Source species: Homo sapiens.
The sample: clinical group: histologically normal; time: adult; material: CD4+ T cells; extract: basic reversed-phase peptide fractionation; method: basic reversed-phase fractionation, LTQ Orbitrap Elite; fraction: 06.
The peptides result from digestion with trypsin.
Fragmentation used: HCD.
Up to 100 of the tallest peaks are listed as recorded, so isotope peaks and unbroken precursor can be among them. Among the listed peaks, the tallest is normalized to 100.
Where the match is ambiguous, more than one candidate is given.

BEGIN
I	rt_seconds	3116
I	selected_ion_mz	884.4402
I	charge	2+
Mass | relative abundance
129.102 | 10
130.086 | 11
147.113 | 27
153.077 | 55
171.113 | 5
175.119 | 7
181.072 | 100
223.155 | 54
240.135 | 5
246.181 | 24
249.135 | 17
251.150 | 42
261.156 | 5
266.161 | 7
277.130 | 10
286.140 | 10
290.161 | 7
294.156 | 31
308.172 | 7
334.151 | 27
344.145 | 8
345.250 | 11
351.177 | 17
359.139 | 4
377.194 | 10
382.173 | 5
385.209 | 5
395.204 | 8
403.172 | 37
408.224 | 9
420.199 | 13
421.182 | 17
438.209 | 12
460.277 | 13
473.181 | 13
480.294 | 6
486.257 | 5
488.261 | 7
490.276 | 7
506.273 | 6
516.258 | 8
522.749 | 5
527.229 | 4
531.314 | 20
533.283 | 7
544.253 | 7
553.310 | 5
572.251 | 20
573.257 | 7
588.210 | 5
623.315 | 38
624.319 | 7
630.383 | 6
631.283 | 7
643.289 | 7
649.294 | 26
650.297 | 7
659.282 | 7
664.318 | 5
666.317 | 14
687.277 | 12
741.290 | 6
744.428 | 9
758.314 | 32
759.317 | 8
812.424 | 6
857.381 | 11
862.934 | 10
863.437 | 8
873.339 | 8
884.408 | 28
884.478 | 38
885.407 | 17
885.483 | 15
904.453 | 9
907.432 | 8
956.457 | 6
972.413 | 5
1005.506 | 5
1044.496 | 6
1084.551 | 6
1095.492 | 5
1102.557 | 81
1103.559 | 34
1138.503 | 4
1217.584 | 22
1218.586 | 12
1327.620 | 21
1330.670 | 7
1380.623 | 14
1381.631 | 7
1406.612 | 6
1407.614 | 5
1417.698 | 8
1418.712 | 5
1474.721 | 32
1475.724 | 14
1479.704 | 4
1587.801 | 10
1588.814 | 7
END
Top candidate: (+43.01)-HIGSIDPTC(+57.02)NVADVVK
Match confidence: 99%
Elemental formula: C74H122N22O26S | Monoisotopic mass: 1766.8621 Da | Error: +2.1 ppm | Intensity explained: 50% | From protein: [Pyruvate dehydrogenase (acetyl-transferring)] kinase isozyme 3, mitochondrial (PDK3, Q15120) | Species: Homo sapiens | Neutral mass: 1766.866 Da | Residues whose order the peaks leave open: none
Annotated peaks: y1 = 147.113, y2 = 246.181, y3 = 345.250, y4 = 460.277, y5 = 531.314, y6 = 630.383, y7 = 744.428, y8 = 904.453, y9 = 1005.506, y10 = 1102.557, y11 = 1217.584, y12 = 1330.670, y13 = 1417.698, y14 = 1474.721, y15 = 1587.801, b1 = 181.072, b2 = 294.156, b3 = 351.177, b4 = 438.209, b6 = 666.317, b10 = 1138.503, y1-H2O = 129.102, y1-NH3 = 130.086, y10-H2O = 1084.551, b4-H2O = 420.199, b5-H2O = 533.283, b13-NH3 = 1406.612, a1 = 153.077, a2 = 266.161, internal IG = 171.113, internal VAD = 286.140, internal PTC(+57.02) = 359.139, internal VADV = 385.209, internal PTC(+57.02)N = 473.181, internal PTC(+57.02)NV = 572.251, internal PTC(+57.02)NVA = 643.289, internal PTC(+57.02)NV iso1 = 573.257, y10 iso1 = 1103.559, y11 iso1 = 1218.586, b13-NH3 iso1 = 1407.614, y13 iso1 = 1418.712, y14 iso1 = 1475.724, y15 iso1 = 1588.814
Likely interfering peptide: DDIVPWHTSMQVADR/2 at m/z 885.42, with y1 = 175.119, b3 = 344.145, y8 = 907.432, y9 = 1044.496, y11 = 1327.620